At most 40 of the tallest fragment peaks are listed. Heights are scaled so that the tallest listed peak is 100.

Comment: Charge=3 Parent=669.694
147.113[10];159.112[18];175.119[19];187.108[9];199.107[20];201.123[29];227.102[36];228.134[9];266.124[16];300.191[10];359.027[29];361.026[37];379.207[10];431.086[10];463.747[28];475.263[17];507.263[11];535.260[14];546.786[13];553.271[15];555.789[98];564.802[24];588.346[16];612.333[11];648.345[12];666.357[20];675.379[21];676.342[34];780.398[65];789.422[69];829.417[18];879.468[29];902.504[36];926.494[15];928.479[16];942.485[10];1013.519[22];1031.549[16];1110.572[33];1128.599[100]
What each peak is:
175.119 y1 +R
475.263 y4 +NVS
588.346 y5 +I
675.379 y6 +S
789.422 y7 +N
902.504 y8 +L
1031.549 y9 +E
1128.599 y10 +P
564.802 y10++
266.124 b2 +HQ
379.207 b3 +L
553.271 b5 +SS
666.357 b6 +L
780.398 b7 +N
879.468 b8 +V
926.494 y17-H2O++
535.260 b5-H2O
648.345 b6-H2O
159.112 int VS-CO
187.108 int VS
199.107 int PE-CO
201.123 int LS
227.102 int PE
228.134 int LN
First choice: HQLSSLNVPELNSINVSR (almost certain, 99%)
Elemental formula: C85H143N27O29 | Theoretical neutral mass: 2006.0545 Da | Matched intensity: 62% | Bond coverage: 13 of 17 | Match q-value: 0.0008 | Measured neutral mass: 2006.060 Da | Residues the ladder does not order: H1-Q2, N15-S17

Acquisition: Biological source: Rattus norvegicus. Digestion enzyme: trypsin. Data were collected with HCD fragmentation on Q Exactive.